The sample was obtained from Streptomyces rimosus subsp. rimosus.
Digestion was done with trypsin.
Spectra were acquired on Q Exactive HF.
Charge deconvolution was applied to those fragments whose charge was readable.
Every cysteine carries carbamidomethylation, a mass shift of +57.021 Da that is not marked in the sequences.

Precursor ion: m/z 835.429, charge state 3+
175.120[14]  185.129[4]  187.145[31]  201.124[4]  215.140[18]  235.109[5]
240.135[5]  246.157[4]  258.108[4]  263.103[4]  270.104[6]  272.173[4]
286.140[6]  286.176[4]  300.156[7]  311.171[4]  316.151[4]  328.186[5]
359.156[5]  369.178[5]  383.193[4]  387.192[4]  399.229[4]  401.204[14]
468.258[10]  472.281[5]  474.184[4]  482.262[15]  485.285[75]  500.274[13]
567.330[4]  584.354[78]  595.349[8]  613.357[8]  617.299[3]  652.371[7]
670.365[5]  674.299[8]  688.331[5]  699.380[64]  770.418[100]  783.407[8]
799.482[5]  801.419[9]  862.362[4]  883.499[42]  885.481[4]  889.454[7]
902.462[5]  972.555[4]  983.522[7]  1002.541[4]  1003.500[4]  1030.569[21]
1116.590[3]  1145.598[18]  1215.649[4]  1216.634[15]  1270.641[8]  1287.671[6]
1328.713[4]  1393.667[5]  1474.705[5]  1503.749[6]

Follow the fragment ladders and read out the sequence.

The precursor has m/z 835.429 and charge 3+, which gives a neutral mass of 2503.265 Da.

y ladder as read from the C-terminus, with water plus a proton (19.018) as the base:
y1 175.120: +156.102 = R
y2 246.157: +71.037 = A
y ion 485.285: +239.128 = a gap, left open
y ion 584.354: +99.069 = V
y ion 699.380: +115.026 = D
y ion 770.418: +71.038 = A
y ion 883.499: +113.081 = L/I
y ion 1030.569: +147.070 = F
y ion 1145.598: +115.029 = D
y ion 1216.634: +71.036 = A
y ion 1287.671: +71.037 = A
y ion 1503.749: +216.078 = a mass that would fit D + T, or E + S
Interval from the last y ion to the full peptide (MH+): 1000.52 = a gap, left open

In the b series, reading runs from the N-terminus and begins at a proton (1.007):
b2 215.140: +214.133 = a mass that would fit L/I + T
b3 286.176: +71.036 = A
b4 401.204: +115.028 = D
b5 500.274: +99.070 = V
b6 613.357: +113.083 = L/I
b8 801.419: +188.062 = a mass that would fit G + M, or S + T
b9 902.462: +101.043 = T
b ion 1474.705: +572.243 = a gap, left open

Given the precursor mass, the b ion at 902.462 and the y ion at 1503.749 break bonds that are 99.07 apart: V

Together the steps give (214.133 Da)ADVL(188.062 Da)TV(216.078 Da)AADFLADV(239.128 Da)AR, with each open stretch written as its mass. Any L could be I.

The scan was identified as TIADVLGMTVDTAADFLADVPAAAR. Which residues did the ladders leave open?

TI weighs 214.132, for the gap of 214.133.
GM weighs 188.062, for the gap of 188.062.
DT weighs 216.075, for the gap of 216.078.
PAA weighs 239.127, for the gap of 239.128.
Total: 2503.263 Da calculated, 2503.265 Da from the precursor.

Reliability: 99%
Peaks accounted for:
175.120,y1
185.129,int(IA)
187.145,a2
201.124,int(TV)
215.140,b2
235.109,int(DF-28)
240.135,int(PAA)
246.157,y2
258.108,int(AAD)
263.103,int(DF)
286.140,int(ADV)
286.176,b3
300.156,int(IAD)
311.171,int(PAAA)
316.151,int(TVD)
328.186,int(DVL)
359.156,int(DTAA)
383.193,b4-18
401.204,b4
468.258,y5-17
472.281,a5
482.262,b5-18
485.285,y5
500.274,b5
567.330,y6-17
584.354,y6
595.349,b6-18
613.357,b6
652.371,b7-18
699.380,y7
770.418,y8
783.407,b8-18
801.419,b8
883.499,y9
902.462,b9
983.522,b10-18
1030.569,y10
1145.598,y11
1216.634,y12
1270.641,b13-18
1287.671,y13
1474.705,b15
1503.749,y15